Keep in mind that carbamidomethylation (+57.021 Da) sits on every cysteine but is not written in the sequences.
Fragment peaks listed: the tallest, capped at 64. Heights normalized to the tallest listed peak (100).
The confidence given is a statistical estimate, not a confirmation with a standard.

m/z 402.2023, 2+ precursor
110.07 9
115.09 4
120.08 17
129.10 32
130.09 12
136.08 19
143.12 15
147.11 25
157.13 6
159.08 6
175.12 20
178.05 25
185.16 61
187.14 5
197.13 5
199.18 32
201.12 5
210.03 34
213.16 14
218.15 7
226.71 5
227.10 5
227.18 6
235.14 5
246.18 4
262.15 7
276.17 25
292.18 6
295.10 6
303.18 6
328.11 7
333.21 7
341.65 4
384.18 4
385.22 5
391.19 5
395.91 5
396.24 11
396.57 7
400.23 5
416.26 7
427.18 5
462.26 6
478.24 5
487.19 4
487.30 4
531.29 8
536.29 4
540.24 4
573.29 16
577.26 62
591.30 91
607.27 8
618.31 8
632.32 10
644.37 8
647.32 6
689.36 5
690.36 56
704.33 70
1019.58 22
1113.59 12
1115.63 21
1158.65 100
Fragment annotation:
y(1)-H2O+	129.10
y(1)-NH3+	130.09
y(1)+	147.11
b(2)+	197.13
y(2)-NH3+	201.12
y(2)+	218.15
y(4)+	478.24
y(5)+	607.27
y(6)+	704.33
Possible identities:
  VPEMEAK, probability 0.90
Chemical formula: C34H58N8O12S
Calculated monoisotopic mass: 802.3895 Da
Precursor mass error: +0.7 ppm
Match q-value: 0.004
Taxon: Homo sapiens
Neutral mass: 802.390 Da
Order not fixed by the main ion series: M4-E5

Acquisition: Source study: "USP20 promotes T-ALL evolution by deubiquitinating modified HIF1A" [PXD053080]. Organism of origin: Homo sapiens. Recorded for this sample: material: cell lysate immunoprecipitate; genotype: USP20-Flag overexpression; treatment: anti-Flag (USP20-Flag) pull-down. enzyme=trypsin. The peptides were measured on Orbitrap Exploris 480. Fragment m/z values are singly charged equivalents where a charge could be assigned, and as recorded otherwise.